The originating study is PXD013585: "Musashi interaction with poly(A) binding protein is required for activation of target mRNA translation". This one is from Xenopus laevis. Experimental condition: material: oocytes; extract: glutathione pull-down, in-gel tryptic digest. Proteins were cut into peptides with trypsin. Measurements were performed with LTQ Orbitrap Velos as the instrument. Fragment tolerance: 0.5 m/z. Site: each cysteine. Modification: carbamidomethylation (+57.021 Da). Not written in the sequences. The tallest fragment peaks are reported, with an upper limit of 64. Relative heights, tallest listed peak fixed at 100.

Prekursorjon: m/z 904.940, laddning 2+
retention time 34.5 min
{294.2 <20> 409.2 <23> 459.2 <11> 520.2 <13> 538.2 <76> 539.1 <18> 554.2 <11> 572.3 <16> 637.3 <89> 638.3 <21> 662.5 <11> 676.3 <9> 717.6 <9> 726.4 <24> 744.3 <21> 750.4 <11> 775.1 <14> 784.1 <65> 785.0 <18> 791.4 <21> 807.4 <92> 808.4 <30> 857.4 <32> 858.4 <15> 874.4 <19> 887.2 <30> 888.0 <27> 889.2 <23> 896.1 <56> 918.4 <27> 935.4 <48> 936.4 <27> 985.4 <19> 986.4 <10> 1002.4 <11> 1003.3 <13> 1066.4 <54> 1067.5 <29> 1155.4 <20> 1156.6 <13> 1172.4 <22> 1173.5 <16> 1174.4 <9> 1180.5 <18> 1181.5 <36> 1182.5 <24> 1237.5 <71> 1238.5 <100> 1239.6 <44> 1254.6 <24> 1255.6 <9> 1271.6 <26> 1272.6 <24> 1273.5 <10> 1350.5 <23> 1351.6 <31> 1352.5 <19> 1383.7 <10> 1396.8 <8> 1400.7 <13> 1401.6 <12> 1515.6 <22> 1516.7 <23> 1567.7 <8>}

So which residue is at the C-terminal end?
It is lysine (K).

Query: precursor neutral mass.
M = (m/z − 1.00728) × 2 = 1807.865 Da.

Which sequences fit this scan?
LESELGNMQGLVEDFK
Probability: 0.99

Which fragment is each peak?
y2 294.2 | y3 409.2 | b4 459.2 | y4-H2O 520.2 | y4 538.2 | y4 13C 539.1 | b5-H2O 554.2 | b5 572.3 | y5 637.3 | y5 13C 638.3 | b7-NH3 726.4 | y6 750.4 | y14++ 784.1 | y7 807.4 | y7 13C 808.4 | b8 874.4 | p-H2O++ 896.1 | y8-NH3 918.4 | y8 935.4 | y8 13C 936.4 | b9-NH3 985.4 | b9-NH3 13C 986.4 | b9 1002.4 | y9 1066.4 | y9 13C 1067.5 | b11-NH3 1155.4 | b11-NH3 13C 1156.6 | b11 1172.4 | b11 13C 1173.5 | y10 1180.5 | y11 1237.5 | b12-NH3 1254.6 | b12-NH3 13C 1255.6 | b12 1271.6 | b12 13C 1272.6 | y12 1350.5 | b13-NH3 1383.7 | b13 1400.7 | b13 13C 1401.6 | b14 1515.6 | b14 13C 1516.7

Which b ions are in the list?
b4, b5, b8, b9, b11, b12, b13 and b14.

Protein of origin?
Keratin, type II cytoskeletal 8 (P08776), residues 169 to 184; the same sequence is also encoded elsewhere (other genes: 2).